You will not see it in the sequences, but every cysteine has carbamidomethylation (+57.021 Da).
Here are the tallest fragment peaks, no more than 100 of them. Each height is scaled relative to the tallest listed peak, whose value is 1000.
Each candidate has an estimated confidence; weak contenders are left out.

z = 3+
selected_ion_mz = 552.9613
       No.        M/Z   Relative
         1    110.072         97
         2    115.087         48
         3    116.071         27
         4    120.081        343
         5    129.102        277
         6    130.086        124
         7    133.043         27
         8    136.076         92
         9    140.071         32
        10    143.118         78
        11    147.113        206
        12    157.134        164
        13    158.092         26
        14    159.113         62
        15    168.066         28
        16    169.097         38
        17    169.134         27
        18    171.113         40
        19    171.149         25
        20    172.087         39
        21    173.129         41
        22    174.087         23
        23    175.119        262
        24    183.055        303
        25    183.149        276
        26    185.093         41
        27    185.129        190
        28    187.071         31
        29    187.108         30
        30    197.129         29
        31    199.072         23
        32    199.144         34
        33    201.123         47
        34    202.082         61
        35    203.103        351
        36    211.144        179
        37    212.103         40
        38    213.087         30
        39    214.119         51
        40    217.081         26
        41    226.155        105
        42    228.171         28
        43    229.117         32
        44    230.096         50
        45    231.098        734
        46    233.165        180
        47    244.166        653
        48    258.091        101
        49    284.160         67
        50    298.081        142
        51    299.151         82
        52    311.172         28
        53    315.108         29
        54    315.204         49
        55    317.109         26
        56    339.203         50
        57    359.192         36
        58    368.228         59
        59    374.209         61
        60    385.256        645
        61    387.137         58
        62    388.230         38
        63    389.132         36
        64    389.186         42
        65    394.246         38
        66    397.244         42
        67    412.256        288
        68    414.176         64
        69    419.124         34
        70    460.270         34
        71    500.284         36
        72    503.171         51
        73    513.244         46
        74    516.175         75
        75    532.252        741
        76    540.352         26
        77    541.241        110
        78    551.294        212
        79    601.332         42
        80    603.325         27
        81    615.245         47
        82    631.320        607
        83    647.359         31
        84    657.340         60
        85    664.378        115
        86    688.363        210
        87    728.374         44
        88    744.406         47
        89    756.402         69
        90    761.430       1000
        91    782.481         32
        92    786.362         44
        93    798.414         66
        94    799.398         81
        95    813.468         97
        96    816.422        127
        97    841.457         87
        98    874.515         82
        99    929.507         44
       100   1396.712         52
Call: IFPCEEVELKPPAK (prob. 0.85)
Elemental formula: C76H121N17O22S
Precursor error: +1.7 ppm
Intensity explained: 14%
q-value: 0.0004
Precursor neutral mass: 1655.862 Da
Order not shown by the fragments: I1-F2, P3-V7, E8-L9, P12-A13
Peak assignments: [(120.081, "Imm-F"), (129.102, "y1-H2O"), (130.086, "y1-NH3"), (133.043, "Imm-C(cam)"), (147.113, "y1"), (201.123, "y2-NH3"), (233.165, "a2"), (315.204, "y3"), (394.246, "y4-H2O"), (412.256, "y4"), (540.352, "y5"), (782.481, "y7"), (1396.712, "y12")]

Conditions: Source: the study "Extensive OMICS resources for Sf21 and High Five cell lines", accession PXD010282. Species listed for the study: Spodoptera frugiperda and Trichoplusia ni. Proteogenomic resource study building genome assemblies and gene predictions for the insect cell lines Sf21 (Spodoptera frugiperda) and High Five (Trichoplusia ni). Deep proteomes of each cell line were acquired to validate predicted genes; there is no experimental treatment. Conditions of this sample: strain: Sf21; material: cells; extract: tryptic peptides, high pH reversed-phase prefractionated; method: MaxQuant Andromeda peak list, HCD FTMS. Digested with trypsin. Fragment peaks have been charge-reduced to 1+ wherever their charge could be determined.